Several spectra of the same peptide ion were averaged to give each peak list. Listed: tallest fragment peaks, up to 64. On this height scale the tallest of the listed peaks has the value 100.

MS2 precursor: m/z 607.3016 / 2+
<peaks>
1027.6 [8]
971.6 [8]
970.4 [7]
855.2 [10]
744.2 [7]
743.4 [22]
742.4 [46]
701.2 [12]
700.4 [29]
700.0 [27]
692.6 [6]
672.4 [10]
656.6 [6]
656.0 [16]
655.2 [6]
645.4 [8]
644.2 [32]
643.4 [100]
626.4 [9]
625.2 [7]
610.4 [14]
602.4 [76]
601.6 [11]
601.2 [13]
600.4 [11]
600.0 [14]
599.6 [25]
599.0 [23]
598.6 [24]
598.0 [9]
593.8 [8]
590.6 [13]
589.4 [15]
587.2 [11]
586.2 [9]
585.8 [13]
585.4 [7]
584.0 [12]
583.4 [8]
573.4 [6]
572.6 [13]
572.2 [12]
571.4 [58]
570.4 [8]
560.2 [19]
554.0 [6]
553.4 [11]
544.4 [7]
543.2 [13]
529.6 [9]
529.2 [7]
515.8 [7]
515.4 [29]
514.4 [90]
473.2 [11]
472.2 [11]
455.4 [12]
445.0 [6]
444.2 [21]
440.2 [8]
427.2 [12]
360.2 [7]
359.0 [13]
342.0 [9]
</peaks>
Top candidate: WGDLVEPQNR (very high, 99%)
Elemental formula: C53H80N16O17 | Explained intensity: 44% | Bond coverage: 6 of 9 | Protein: 2-oxoadipate dehydrogenase complex component E1 (dhtkd1, Q5PRA2) | Position in protein: 510-519
Peak assignments: [(359.0, "b3"), (444.2, "a4"), (472.2, "b4"), (514.4, "y4"), (515.4, "y4 M+1"), (553.4, "b5-H2O"), (571.4, "b5"), (598.6, "p-H2O++"), (626.4, "y5-NH3"), (643.4, "y5"), (700.4, "b6"), (742.4, "y6"), (743.4, "y6 M+1"), (970.4, "y8"), (1027.6, "y9")]

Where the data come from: Organism(s): Danio rerio. Precursor fragmentation: CID. The fragment scans are low resolution (about ±0.5 m/z).